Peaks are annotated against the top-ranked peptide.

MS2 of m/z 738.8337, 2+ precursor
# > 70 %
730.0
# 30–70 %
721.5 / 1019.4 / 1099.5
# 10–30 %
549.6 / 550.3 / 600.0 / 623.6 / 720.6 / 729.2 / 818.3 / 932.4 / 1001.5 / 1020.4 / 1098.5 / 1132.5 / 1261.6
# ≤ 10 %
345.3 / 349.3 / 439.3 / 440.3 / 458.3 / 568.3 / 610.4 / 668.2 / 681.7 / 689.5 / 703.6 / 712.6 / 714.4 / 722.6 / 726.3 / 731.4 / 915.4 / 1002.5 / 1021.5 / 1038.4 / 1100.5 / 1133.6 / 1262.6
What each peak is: b3 (345.3), y3 (439.3), b4 (458.3), y4-H2O (550.3), y4 (568.3), y5-NH3 (714.4), precursor-H2O^2 (730.0), y5 (731.4), y6 (818.3), y7-NH3 (915.4), y7 (932.4), y8-H2O (1001.5), y8 (1019.4), b9 (1038.4), y9 (1132.5), y9 isotope (1133.6), y10 (1261.6), y10 isotope (1262.6)
ID: NTELSNSYEYEK - 90%
Modifications: none; Elemental formula: C63H93N15O26; Calculated monoisotopic mass: 1475.6416 Da; Precursor mass error: +7.6 ppm; Backbone bonds with an ion: 8 of 11; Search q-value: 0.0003

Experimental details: Taxonomy: Magallana gigas. Conditions of this sample: material: gill mitochondria; extract: phosphoprotein-enriched mitochondrial proteins. The protease here was trypsin. Fragment tolerance: 0.5 m/z.